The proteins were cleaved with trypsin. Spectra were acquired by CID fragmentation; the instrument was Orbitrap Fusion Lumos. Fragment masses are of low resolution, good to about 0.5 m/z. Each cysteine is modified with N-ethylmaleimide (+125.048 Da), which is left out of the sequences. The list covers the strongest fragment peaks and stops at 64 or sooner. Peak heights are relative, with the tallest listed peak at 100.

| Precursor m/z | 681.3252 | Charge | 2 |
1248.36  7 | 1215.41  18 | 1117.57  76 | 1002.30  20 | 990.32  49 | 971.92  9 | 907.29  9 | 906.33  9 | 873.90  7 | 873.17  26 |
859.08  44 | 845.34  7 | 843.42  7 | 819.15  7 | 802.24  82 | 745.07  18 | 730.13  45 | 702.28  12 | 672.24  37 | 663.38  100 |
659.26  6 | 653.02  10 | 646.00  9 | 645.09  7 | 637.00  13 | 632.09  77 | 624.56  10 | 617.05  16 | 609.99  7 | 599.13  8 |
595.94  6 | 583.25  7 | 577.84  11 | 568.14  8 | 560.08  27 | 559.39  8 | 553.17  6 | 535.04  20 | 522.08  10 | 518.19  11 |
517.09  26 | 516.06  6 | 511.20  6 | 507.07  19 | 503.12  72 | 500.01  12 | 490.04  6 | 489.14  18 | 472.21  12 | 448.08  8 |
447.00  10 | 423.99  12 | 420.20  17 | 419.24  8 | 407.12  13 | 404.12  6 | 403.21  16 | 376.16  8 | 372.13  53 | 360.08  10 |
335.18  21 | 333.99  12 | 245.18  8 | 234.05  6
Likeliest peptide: IMDEAGIEMPQK (secure)
Formula: C57H96N14O20S2; Calculated monoisotopic mass: 1360.6367 Da; Mass error: -0.6 ppm; Matched intensity: 59%; Observed mass: 1360.636 Da; Stretches of unproven order: P10-Q11
Ion assignments:
m/z 802.24: y7
m/z 632.09: y5
m/z 1117.57: y10
m/z 503.12: y4
m/z 372.13: y3
m/z 990.32: b9
m/z 730.13: b7
m/z 859.08: b8
m/z 672.24: precursor-H2O++
m/z 560.08: b5
m/z 873.17: y8
m/z 1002.30: y9
m/z 489.14: b4
m/z 1215.41: b11
m/z 745.07: y6
m/z 617.05: b6
m/z 360.08: b3
m/z 624.56: y11++
m/z 599.13: b6-H2O
m/z 245.18: b2
m/z 559.39: y10++
m/z 1248.36: y11
m/z 490.04: b4 isotope